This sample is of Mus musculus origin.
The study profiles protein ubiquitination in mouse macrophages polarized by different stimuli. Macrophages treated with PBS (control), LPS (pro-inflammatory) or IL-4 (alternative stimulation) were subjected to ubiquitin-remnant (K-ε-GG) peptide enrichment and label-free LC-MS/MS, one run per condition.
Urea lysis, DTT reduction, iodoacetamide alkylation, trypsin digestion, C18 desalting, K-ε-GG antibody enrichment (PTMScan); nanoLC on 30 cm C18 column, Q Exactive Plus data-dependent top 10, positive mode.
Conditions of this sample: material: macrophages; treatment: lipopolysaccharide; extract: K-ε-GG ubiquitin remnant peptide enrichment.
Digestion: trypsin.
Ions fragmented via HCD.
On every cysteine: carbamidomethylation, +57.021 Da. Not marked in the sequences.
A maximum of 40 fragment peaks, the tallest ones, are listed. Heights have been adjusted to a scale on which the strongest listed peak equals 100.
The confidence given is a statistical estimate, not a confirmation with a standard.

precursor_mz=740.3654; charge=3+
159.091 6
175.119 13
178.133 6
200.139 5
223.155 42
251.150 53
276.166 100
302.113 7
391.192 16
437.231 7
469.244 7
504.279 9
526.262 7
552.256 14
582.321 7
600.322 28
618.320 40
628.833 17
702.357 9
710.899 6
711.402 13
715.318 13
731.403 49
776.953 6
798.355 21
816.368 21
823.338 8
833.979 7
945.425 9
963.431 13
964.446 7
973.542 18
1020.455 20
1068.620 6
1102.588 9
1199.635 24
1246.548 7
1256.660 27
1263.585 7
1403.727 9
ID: HLWDYTFGPEK(gg)LNIDTR - near certain, 99%
Mods: a diglycine remnant of ubiquitin on K11
Formula: C101H147N27O30
Precursor error: -2.9 ppm
Intensity explained: 88%
Cleavages seen: 15 of 16
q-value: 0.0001
Observed mass: 2218.074 Da
Assignments: W immonium 159.091, y1+ 175.119, a2+ 223.155, b2+ 251.150, y2+ 276.166, internal WD 302.113, y3+ 391.192, b3+ 437.231, internal PEK(gg) 469.244, y4+ 504.279, internal GPEK(gg) 526.262, b4+ 552.256, internal PEK(gg)L 582.321, y9++ 600.322, y5+ 618.320, y10++ 628.833, b5+ 715.318, y6+ 731.403, b6-H2O+ 798.355, b6+ 816.368, b7-H2O+ 945.425, b7+ 963.431, y7+ 973.542, b8+ 1020.455, y8+ 1102.588, y9+ 1199.635, b10+ 1246.548, y10+ 1256.660, y11+ 1403.727